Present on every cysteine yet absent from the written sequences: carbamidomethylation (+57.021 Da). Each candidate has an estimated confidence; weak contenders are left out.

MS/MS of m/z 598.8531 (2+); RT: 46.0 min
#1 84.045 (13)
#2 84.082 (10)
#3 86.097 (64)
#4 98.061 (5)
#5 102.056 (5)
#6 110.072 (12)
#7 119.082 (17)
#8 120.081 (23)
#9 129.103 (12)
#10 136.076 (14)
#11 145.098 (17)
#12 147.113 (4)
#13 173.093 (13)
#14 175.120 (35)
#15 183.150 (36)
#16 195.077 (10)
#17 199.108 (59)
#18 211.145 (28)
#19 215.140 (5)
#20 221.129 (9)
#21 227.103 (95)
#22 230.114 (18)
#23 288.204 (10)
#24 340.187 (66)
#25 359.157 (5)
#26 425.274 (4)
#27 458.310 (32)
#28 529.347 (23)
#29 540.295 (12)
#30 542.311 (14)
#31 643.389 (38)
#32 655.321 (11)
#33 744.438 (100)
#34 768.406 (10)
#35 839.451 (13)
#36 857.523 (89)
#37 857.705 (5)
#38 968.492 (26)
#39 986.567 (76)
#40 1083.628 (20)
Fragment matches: 175.120 [y1 +R], 288.204 [y2 +L], 458.310 [y4 +GI], 529.347 [y5 +A], 643.389 [y6 +N], 744.438 [y7 +T], 857.523 [y8 +L], 986.567 [y9 +E], 1083.628 [y10 +P], 542.311 [y10^2], 211.145 [b2 +LP], 340.187 [b3 +E], 183.150 [a2], 199.108 [internal PE-CO], 215.140 [internal LT], 227.103 [internal PE], 84.045 [imm E-H2O], 86.097 [imm L/I], 102.056 [imm E]
ID: LPELTNAGILR
Estimated confidence: 0.99
Chemical formula: C53H93N15O16
Calculated monoisotopic mass: 1195.6925 Da
Precursor mass error: -0.7 ppm
Explained intensity: 76%
Bonds covered: 9 of 10
Order not fixed by the main ion series: G8-I9

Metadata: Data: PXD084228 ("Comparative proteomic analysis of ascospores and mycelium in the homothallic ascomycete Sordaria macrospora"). Sample from Sordaria macrospora. Experimental condition: genotype: wild type; medium: SWG medium. Digestion: trypsin. Tandem mass spectra were obtained on Q Exactive HF by means of HCD fragmentation.